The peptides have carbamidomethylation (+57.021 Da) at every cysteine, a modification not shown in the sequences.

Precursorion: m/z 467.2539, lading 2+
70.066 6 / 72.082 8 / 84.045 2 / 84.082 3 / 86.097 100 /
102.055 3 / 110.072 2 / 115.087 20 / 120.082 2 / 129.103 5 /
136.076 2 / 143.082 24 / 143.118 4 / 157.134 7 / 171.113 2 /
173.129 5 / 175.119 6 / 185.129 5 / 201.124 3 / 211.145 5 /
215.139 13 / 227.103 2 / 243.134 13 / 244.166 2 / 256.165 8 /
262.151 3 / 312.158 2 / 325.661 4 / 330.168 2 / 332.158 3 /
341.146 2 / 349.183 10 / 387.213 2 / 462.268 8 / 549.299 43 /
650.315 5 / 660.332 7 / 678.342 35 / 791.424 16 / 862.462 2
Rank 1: AALESLSSR (prob. 99%)
Modifications: none
Elemental formula: C38H68N12O15
Theoretical neutral mass: 932.4927 Da
Mass error: +0.6 ppm
Bond coverage: 8 of 8
Protein's organism: Paracoccus denitrificans
Observed mass: 932.493 Da
Peak labels: 86.097 [imm(L/I)], 549.299 [y5], 678.342 [y6], 143.082 [b2], 115.087 [a2], 791.424 [y7], 243.134 [int. LE], 215.139 [int. LE-CO], 349.183 [y3], 256.165 [b3], 462.268 [y4], 157.134 [int. AL-CO], 660.332 [y6-H2O], 175.119 [y1], 173.129 [int. SL-CO], 185.129 [int. AL], 102.055 [imm(E)], 201.124 [int. SL], 262.151 [y2], 332.158 [y3-NH3], 330.168 [int. LES], 387.213 [y7-H2O++], 84.045 [imm(E-H2O)], 862.462 [y8], 312.158 [int. LES-H2O]

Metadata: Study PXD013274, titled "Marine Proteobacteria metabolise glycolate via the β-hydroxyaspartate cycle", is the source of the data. Taxon: Paracoccus denitrificans PD1222. Recorded for this sample: strain: PD1222; material: cells; time: mid-exponential phase; extract: SDS lysate, tryptic peptides (SP3). Protease used: trypsin. These spectra were measured on Q Exactive.